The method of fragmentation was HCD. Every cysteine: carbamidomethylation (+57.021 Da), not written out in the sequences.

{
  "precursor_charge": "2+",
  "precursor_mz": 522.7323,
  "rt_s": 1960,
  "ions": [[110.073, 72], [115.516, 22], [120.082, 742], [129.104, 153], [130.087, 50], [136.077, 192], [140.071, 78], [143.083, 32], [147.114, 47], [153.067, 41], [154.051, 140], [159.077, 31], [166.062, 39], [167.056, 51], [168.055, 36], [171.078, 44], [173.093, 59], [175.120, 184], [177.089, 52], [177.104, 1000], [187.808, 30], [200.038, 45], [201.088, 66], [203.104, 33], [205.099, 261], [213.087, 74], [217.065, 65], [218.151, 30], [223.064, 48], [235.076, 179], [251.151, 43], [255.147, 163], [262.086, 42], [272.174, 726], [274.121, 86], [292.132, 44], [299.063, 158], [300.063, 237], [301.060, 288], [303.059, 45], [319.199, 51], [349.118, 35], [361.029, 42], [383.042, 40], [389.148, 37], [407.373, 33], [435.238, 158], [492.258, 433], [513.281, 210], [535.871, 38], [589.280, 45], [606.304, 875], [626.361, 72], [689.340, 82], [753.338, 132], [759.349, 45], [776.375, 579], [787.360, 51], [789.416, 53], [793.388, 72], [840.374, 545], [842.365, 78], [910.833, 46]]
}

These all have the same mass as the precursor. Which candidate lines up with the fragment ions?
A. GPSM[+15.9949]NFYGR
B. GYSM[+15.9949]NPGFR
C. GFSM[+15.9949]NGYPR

Option C: GFSM[+15.9949]NGYPR.

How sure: very strong, 99%
Annotation:
175.120  y1 +R
272.174  y2 +P
435.238  y3 +Y
492.258  y4 +G
606.304  y5 +N
753.338  y6 +M[+15.9949]
840.374  y7 +S
205.099  b2 +GF
292.132  b3 +S
255.147  y2-NH3
589.280  y5-NH3
689.340  y6-CH4SO
776.375  y7-CH4SO
274.121  b3-H2O
177.104  a2
217.065  internal SM[+15.9949]-H2O
235.076  internal SM[+15.9949]
262.086  internal M[+15.9949]N
349.118  internal SM[+15.9949]N
120.082  Imm-F
136.077  Imm-Y